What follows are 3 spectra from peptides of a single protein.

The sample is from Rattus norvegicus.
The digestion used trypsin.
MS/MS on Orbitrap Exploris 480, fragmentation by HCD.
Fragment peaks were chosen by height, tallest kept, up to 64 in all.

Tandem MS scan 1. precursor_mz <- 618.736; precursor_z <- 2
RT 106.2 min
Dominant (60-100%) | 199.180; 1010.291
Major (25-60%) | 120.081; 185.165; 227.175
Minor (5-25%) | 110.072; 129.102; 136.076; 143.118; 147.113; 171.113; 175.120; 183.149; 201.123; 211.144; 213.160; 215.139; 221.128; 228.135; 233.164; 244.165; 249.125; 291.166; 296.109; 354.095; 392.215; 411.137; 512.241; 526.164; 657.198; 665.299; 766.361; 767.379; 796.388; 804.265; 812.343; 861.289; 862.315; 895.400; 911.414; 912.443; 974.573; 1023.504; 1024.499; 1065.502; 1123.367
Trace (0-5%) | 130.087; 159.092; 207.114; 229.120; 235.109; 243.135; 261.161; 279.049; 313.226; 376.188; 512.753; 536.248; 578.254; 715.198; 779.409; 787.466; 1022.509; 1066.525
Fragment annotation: y(1) +K at 147.113; y(2) +C[Methylthio] at 296.109; y(3) +D at 411.137; y(4) +D at 526.164; y(5) +M at 657.198; y(6) +F at 804.265; y(7) +G at 861.289; y(8) +C[Methylthio] at 1010.291; y(9) +I at 1123.367; b(2) +LI at 227.175; y(1)-H2O at 129.102; y(1)-NH3 at 130.087; a(2) at 199.180; int C[Methylthio]GF at 354.095; immonium F at 120.081
First choice: LIC[Methylthio]GFMDDC[Methylthio]K
Match probability: 99%

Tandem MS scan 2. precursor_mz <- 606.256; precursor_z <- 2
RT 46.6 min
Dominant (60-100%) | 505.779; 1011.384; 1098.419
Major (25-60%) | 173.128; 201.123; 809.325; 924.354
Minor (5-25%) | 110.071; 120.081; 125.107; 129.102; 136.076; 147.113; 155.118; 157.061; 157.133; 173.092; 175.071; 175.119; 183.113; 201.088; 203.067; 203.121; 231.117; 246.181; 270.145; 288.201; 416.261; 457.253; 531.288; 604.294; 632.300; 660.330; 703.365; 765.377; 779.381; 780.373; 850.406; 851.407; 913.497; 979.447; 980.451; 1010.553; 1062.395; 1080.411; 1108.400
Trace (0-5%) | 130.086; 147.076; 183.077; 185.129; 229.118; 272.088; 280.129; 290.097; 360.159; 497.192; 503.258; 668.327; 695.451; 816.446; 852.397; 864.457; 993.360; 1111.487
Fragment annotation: y(1) +R at 175.119; y(2) +I at 288.201; y(3) +Q at 416.261; y(4) +D at 531.288; y(5) +E at 660.330; y(6) +C[Methylthio] at 809.325; y(7) +D at 924.354; y(8) +S at 1011.384; y(9) +S at 1098.419; b(2) +LS at 201.123; y(8)-H2O++ at 497.192; y(9)-H2O at 1080.411; b(2)-H2O at 183.113; b(3)-H2O at 270.145; a(2) at 173.128; int SS-CO at 147.076; int SS-H2O at 157.061; int SS at 175.071; int SD at 203.067; int SSD-H2O at 272.088; int SSD at 290.097
First choice: LSSDC[Methylthio]EDQIR
Match probability: 99%
Probably mixed in: VMEAFEQAER, charge 2, m/z 605.28; its peaks: b(2) at 231.117; b(3) at 360.159; y(4) at 503.258; y(5) at 632.300; y(7) at 850.406; y(8) at 979.447

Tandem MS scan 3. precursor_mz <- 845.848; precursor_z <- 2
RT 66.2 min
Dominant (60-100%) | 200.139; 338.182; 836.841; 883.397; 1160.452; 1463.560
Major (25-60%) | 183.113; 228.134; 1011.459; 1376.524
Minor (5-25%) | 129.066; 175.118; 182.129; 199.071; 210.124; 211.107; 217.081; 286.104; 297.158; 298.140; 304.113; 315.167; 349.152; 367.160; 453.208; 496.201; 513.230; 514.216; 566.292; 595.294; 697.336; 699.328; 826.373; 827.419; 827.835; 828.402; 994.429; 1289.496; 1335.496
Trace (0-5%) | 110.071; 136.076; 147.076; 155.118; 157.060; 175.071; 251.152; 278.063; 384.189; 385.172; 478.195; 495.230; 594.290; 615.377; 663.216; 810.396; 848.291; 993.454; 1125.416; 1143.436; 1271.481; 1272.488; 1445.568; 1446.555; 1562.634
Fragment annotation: y(1) +R at 175.118; y(2) +Y at 338.182; y(3) +D at 453.208; y(4) +L at 566.292; y(5) +M at 697.336; y(6) +E at 826.373; y(7) +G at 883.397; y(8) +Q at 1011.459; y(9) +C[Methylthio] at 1160.452; y(10) +E at 1289.496; y(11) +S at 1376.524; y(12) +S at 1463.560; y(13) +V at 1562.634; b(2) +QV at 228.134; b(3) +S at 315.167; y(8)-H2O at 993.454; y(8)-NH3 at 994.429; y(9)-NH3 at 1143.436; y(10)-H2O at 1271.481; b(2)-H2O at 210.124; b(2)-NH3 at 211.107; b(3)-H2O at 297.158; b(3)-NH3 at 298.140; b(4)-H2O at 384.189; b(4)-NH3 at 385.172; b(5)-H2O at 513.230; b(5)-NH3 at 514.216; b(6)-NH3 at 663.216; b(8)-NH3 at 848.291; b(12)-H2O at 1335.496; a(2) at 200.139; parent-H2O++ at 836.841; int SS-CO at 147.076; int SS-H2O at 157.060; int SS at 175.071; int SE-H2O at 199.071; int SE at 217.081; int C[Methylthio]Q at 278.063; int SSE-H2O at 286.104; int SSE at 304.113; immonium Y at 136.076; y(10)-H2O isotope at 1272.488
First choice: QVSSEC[Methylthio]QGEMLDYR
Match probability: 99%

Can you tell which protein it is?
Golgi apparatus protein 1 (Glg1, Q62638).

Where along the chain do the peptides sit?
LICGFMDDCK (225-234), QVSSECQGEMLDYR (406-419), LSSDCEDQIR (972-981).

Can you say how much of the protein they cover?
They cover 3% of the protein, 34 of its 1171 residues.